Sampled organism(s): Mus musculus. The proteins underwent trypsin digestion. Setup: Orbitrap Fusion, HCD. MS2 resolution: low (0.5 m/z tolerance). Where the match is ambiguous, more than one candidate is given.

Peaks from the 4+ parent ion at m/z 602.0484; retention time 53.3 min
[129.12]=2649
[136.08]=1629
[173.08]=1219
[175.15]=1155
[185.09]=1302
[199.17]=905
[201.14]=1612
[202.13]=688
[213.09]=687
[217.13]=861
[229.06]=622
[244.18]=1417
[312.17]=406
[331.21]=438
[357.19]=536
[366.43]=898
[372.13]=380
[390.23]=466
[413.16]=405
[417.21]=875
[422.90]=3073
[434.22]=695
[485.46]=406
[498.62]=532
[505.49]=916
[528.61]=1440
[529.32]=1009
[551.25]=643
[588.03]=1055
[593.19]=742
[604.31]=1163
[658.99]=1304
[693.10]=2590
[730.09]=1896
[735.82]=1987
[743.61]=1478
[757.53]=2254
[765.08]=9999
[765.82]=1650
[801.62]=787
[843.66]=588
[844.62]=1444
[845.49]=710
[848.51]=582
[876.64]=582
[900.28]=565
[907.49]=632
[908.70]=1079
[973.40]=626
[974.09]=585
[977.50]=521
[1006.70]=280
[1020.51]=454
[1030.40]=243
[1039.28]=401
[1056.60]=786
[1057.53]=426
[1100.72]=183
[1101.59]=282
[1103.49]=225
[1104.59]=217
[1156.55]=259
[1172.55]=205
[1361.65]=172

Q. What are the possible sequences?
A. ISEMEEELKM[Oxidation]LPDLKADNQR (highly likely); alternatively ISEM[Oxidation]EEELKMLPDLKADNQR (less likely)

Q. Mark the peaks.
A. 765.08 = y19^3; 422.90 = y7^2; 693.10 = y17^3; 735.82 = y18^3; 201.14 = b2; 844.62 = y7; 658.99 = y11^2; 173.08 = a2; 175.15 = y1; 908.70 = y15^2; 366.43 = y6^2; 417.21 = y3; 1056.60 = y9; 845.49 = y7 13C; 848.51 = b7; 1057.53 = y9 13C; 312.17 = b3-H2O